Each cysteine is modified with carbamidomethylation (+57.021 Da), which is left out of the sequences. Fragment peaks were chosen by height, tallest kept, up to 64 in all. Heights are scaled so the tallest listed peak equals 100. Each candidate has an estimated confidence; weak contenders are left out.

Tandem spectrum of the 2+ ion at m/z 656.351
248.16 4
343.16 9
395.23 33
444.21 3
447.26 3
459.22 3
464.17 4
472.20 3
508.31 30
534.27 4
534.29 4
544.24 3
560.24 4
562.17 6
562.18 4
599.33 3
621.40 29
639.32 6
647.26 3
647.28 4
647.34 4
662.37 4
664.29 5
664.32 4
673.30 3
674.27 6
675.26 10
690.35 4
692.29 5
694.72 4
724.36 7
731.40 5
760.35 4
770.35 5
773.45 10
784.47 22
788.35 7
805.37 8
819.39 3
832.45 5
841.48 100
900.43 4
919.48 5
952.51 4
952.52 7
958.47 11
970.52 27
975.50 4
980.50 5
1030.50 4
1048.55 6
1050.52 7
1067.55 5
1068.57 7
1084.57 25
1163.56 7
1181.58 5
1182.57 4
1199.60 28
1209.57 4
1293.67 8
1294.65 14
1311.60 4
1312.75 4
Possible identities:
  LNNEGYLIFTK: 0.99
Modifications: none; Theoretical neutral mass: 1310.6871 Da; Neutral mass: 1310.687 Da
Matched peaks:
248.16 4 y2
343.16 9 ?
395.23 33 y3
444.21 3 ?
447.26 3 internal GYLI
459.22 3 ?
464.17 4 internal NEGY
472.20 3 ?
508.31 30 y4
534.27 4 y9-NH3^2
534.29 4 ?
544.24 3 ?
560.24 4 ?
562.17 6 ?
562.18 4 ?
599.33 3 ?
621.40 29 y5
639.32 6 ?
647.26 3 ?
647.28 4 ?
647.34 4 precursor-H2O^2
662.37 4 ?
664.29 5 ?
664.32 4 ?
673.30 3 ?
674.27 6 b6-NH3
675.26 10 ?
690.35 4 ?
692.29 5 ?
694.72 4 ?
724.36 7 ?
731.40 5 ?
760.35 4 ?
770.35 5 ?
773.45 10 ?
784.47 22 y6
788.35 7 ?
805.37 8 ?
819.39 3 ?
832.45 5 ?
841.48 100 y7
900.43 4 b8-NH3
919.48 5 ?
952.51 4 ?
952.52 7 y8-H2O
958.47 11 ?
970.52 27 y8
975.50 4 ?
980.50 5 ?
1030.50 4 ?
1048.55 6 ?
1050.52 7 ?
1067.55 5 y9-NH3
1068.57 7 ?
1084.57 25 y9
1163.56 7 ?
1181.58 5 y10-NH3
1182.57 4 ?
1199.60 28 ?
1209.57 4 ?
1293.67 8 ?
1294.65 14 ?
1311.60 4 ?
1312.75 4 ?

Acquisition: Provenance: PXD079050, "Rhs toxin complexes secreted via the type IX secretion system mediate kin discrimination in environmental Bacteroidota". Species of origin: Chryseobacterium nematophagum. Digestion: trypsin. Analysis was carried out on timsTOF HT.